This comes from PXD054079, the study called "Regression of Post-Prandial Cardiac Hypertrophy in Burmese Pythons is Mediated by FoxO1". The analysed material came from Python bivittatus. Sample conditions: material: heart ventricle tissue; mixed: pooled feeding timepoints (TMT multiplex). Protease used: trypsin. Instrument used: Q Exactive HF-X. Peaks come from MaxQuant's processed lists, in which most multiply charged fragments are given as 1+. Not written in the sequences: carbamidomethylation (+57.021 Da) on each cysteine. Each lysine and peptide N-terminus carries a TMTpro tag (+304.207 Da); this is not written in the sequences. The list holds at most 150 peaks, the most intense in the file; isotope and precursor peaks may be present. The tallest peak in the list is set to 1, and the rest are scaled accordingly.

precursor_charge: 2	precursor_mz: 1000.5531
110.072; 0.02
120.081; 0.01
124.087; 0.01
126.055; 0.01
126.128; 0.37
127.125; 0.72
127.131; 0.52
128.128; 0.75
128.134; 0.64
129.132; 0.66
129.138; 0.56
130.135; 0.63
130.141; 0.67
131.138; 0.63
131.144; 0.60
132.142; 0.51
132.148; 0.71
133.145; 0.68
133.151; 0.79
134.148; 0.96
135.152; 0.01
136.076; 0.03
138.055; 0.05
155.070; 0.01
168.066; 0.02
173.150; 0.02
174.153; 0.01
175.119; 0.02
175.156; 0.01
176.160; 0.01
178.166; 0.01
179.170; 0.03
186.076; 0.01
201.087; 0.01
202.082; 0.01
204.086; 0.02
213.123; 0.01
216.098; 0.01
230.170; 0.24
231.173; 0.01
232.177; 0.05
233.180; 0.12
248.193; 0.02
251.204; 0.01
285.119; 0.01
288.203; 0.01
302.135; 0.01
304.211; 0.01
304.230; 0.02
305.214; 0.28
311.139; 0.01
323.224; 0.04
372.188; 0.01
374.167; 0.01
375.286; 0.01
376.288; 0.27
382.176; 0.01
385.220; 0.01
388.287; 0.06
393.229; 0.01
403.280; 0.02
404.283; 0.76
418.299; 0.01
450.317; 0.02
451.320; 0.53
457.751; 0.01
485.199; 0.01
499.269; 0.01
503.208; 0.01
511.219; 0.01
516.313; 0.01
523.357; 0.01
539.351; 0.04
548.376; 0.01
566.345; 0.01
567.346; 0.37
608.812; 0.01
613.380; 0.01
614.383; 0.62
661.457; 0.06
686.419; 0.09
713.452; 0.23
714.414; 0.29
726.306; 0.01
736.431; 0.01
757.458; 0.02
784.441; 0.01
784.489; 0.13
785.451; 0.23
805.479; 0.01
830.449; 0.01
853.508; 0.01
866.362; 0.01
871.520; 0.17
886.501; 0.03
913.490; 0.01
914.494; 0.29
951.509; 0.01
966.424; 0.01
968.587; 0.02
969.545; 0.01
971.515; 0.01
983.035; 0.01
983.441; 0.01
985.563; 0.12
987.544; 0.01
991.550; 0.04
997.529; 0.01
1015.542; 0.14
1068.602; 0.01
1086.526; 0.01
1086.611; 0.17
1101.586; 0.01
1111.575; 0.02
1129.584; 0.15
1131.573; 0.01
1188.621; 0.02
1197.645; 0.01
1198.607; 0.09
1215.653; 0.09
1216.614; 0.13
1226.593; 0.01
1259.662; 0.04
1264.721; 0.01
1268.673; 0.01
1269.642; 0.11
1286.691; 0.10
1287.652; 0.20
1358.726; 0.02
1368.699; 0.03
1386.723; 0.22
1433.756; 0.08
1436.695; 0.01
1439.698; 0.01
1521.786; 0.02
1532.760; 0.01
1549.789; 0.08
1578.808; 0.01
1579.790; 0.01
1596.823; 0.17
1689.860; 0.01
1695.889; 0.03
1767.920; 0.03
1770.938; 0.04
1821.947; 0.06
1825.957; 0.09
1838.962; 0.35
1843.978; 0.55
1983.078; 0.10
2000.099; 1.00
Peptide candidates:
#1 VYFAETNSAVYK, 99%
Formula: C81[13C]14H144N16[15N]4O26; Calculated mass: 1999.0912 Da; Error: +0.2 ppm; Matched intensity: 87%; Backbone bonds with an ion: 11 of 11; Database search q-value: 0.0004; Protein: Integrin alpha-3 (ITGA3, A0A9F2KVI7); Neutral mass: 1999.092 Da; Order not fixed by the main ion series: none
What each peak is:
m/z 120.081: immonium F
m/z 126.128: reporter
m/z 127.125: reporter
m/z 127.131: reporter
m/z 128.128: reporter
m/z 128.134: reporter
m/z 129.132: reporter
m/z 129.138: reporter
m/z 130.135: reporter
m/z 130.141: reporter
m/z 131.138: reporter
m/z 131.144: reporter
m/z 132.142: reporter
m/z 132.148: reporter
m/z 133.145: reporter
m/z 133.151: reporter
m/z 134.148: reporter
m/z 135.152: reporter
m/z 136.076: immonium Y
m/z 201.087: int AE
m/z 202.082: int NS
m/z 216.098: int TN
m/z 302.135: int AET
m/z 305.214: whole tag
m/z 311.139: int YF
m/z 372.188: int NSAV
m/z 374.167: int TNSA
m/z 376.288: a1+
m/z 382.176: int YFA
m/z 404.283: b1+
m/z 451.320: y1+
m/z 511.219: int YFAE
m/z 539.351: a2+
m/z 567.346: b2+
m/z 614.383: y2+
m/z 686.419: a3+
m/z 713.452: y3+
m/z 714.414: b3+
m/z 757.458: a4+
m/z 784.489: y4+
m/z 785.451: b4+
m/z 853.508: y5-H2O+
m/z 871.520: y5+
m/z 886.501: a5+
m/z 914.494: b5+
m/z 985.563: y6+
m/z 987.544: a6+
m/z 991.550: precursor-H2O++
m/z 997.529: b6-H2O+
m/z 1015.542: b6+
m/z 1068.602: y7-H2O+
m/z 1086.611: y7+
m/z 1101.586: a7+
m/z 1111.575: b7-H2O+
m/z 1129.584: b7+
m/z 1188.621: a8+
m/z 1197.645: y8-H2O+
m/z 1198.607: b8-H2O+
m/z 1215.653: y8+
m/z 1216.614: b8+
m/z 1259.662: a9+
m/z 1268.673: y9-H2O+
m/z 1269.642: b9-H2O+
m/z 1286.691: y9+
m/z 1287.652: b9+
m/z 1358.726: a10+
m/z 1386.723: b10+
m/z 1433.756: y10+
m/z 1521.786: a11+
m/z 1532.760: b11-NH3+
m/z 1549.789: b11+
m/z 1578.808: y11-H2O+
m/z 1579.790: y11-NH3+
m/z 1596.823: y11+
m/z 2000.099: precursor+